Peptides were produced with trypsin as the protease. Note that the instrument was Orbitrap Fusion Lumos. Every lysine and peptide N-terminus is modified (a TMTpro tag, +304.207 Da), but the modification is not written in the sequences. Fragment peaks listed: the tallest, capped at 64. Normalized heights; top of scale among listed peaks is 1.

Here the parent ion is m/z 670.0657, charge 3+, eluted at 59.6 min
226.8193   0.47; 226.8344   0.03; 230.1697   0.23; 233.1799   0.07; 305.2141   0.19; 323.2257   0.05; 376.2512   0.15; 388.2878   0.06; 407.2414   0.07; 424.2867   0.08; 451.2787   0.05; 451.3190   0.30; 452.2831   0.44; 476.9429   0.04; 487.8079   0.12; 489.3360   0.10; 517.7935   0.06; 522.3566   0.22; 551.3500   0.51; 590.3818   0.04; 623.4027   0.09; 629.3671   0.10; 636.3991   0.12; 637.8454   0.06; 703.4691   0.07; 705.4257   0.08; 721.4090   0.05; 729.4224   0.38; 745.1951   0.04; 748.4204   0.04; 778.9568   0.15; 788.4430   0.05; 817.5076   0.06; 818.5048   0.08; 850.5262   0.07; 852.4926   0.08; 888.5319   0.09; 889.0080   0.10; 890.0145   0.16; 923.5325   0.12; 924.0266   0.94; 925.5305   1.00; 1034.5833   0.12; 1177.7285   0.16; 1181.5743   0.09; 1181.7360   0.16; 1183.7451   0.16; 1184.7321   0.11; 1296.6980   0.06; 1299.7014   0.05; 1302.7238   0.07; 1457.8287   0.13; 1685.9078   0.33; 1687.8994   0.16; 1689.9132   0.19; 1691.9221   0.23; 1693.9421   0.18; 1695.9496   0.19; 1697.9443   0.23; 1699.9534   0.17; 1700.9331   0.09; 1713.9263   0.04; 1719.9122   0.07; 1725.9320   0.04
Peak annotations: y1 +K 451.3190 | y2 +A 522.3566 | y3 +T 623.4027 | y7 1034.5833 | y7++ 517.7935 | y11 1457.8287 | y11++ 729.4224 | y12++ +V 778.9568 | b1 +F 452.2831 | b2 +V 551.3500 | b4 +PG 705.4257 | b5 +I 818.5048 | b6++ +R 487.8079 | b9++ +PGE 629.3671 | a1 424.2867 | tag ion 305.2141
Peptide matches:
- FVPGIRPGEQTAK 0.99
Elemental formula: C79[13C]14H152N20[15N]4O24; Monoisotopic mass: 2007.1762 Da; Error: -0.5 ppm; Neutral mass: 2007.175 Da